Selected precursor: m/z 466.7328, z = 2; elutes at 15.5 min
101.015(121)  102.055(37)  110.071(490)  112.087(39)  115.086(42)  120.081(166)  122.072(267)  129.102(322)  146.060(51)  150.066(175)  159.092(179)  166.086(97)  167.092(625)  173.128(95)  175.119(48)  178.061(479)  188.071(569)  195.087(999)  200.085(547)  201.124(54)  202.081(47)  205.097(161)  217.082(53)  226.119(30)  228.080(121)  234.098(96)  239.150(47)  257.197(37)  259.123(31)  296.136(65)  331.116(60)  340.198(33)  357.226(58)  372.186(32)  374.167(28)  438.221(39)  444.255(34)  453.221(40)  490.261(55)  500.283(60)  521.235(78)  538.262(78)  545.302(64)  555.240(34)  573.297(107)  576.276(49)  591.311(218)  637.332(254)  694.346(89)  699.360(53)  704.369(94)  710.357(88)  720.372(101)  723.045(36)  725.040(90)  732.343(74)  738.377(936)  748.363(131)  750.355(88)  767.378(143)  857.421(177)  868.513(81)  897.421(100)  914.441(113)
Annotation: 166.086 -> y1 +F, 538.262 -> y4 +RSE, 637.332 -> y5 +V, 738.377 -> y6 +T, 438.221 -> y7²⁺ +H, 195.087 -> b2 +GH, 296.136 -> b3 +T, 767.378 -> b7, 521.235 -> y4-NH3, 720.372 -> y6-H2O, 857.421 -> y7-H2O, 750.355 -> b7-NH3, 167.092 -> a2, 173.128 -> int. TV-CO, 201.124 -> int. TV, 217.082 -> int. SE, 357.226 -> int. TVR, 444.255 -> int. TVRS, 102.055 -> immonium E, 110.071 -> immonium H, 112.087 -> immonium R-NH3, 120.081 -> immonium F
Match: GHTVRSEF 99%
Mods: none | Elemental formula: C40H61N13O13 | Theoretical neutral mass: 931.4512 Da | Mass error: -0.1 ppm | Matched intensity: 48% | From protein: Ketol-acid reductoisomerase (NADP(+)) (ilvC, Q9HVA2) | Species: Pseudomonas aeruginosa | Observed mass: 931.451 Da | Termini: one end was not made by the enzyme | Residues whose order the peaks leave open: R5-E7

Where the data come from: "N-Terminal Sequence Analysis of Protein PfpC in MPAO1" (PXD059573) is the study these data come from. organism=Pseudomonas aeruginosa PAO1. Sample details: strain: MPAO1; extract: in-gel protease digest. Proteins were proteolysed with chymotrypsin. The experiment used Q Exactive HF as its mass spectrometer.